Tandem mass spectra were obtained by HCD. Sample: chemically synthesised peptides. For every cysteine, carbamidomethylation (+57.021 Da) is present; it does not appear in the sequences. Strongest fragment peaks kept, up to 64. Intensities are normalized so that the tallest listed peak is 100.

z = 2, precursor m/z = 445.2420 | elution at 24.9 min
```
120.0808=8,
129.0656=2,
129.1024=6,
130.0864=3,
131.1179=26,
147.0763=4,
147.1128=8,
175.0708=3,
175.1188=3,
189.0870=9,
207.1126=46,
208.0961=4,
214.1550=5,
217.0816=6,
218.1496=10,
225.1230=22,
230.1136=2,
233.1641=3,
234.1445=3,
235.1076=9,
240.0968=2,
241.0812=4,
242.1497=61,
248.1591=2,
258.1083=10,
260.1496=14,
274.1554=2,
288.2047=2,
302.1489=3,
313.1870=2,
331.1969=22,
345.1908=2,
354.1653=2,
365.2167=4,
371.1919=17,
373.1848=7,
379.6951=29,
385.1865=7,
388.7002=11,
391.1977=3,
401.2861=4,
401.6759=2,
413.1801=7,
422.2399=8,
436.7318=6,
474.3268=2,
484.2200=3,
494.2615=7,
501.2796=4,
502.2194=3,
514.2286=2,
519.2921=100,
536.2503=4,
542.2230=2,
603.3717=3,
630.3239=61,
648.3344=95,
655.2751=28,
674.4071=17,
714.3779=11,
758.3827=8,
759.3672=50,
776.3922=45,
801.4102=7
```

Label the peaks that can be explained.
147.1128 y1 | 218.1496 y2 | 365.2167 y3 | 422.2399 y4 | 519.2921 y5 | 260.1496 y5^2+ | 648.3344 y6 | 776.3922 y7 | 388.7002 y7^2+ | 242.1497 b2 | 371.1919 b3 | 129.1024 y1-H2O | 130.0864 y1-NH3 | 630.3239 y6-H2O | 758.3827 y7-H2O | 759.3672 y7-NH3 | 379.6951 y7-H2O^2+ | 225.1230 b2-NH3 | 354.1653 b3-NH3 | 214.1550 a2 | 436.7318 prec-NH3^2+ | 230.1136 internal QE-CO | 240.0968 internal QE-H2O | 258.1083 internal QE | 302.1489 internal PGF | 373.1848 internal PGFA | 120.0808 imm. F

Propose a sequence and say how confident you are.
1. IQEPGFAK	confident